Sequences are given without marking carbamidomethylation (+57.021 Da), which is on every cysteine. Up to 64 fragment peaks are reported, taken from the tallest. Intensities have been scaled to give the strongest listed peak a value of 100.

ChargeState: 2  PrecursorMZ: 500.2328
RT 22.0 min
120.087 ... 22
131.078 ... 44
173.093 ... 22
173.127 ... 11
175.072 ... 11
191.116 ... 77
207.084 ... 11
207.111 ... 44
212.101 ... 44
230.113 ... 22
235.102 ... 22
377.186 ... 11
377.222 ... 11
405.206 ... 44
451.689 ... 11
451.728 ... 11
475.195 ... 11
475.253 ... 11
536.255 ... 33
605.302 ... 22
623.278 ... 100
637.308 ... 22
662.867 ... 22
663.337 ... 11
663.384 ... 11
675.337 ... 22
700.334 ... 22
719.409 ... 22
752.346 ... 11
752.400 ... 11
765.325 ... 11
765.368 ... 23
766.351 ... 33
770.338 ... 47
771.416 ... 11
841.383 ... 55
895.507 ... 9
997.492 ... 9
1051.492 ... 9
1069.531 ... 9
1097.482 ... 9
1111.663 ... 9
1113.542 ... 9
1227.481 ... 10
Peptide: GTAFSMTER
Match probability: 0.99
Mods: none | Calculated mass: 998.4491 Da | Explained intensity: 37% | Bond coverage: 5 of 8 | Taxon: Cicer arietinum | Residues the ladder does not order: G1-T2, T7-R9
Fragment matches:
mz,ion
212.101,b3-H2O
230.113,b3
377.186,b4
405.206,y3
536.255,y4
623.278,y5
752.346,y6-H2O
770.338,y6
841.383,y7

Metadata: Sample species: Cicer arietinum. Proteins were cut into peptides with trypsin. Spectrometer: TripleTOF 6600.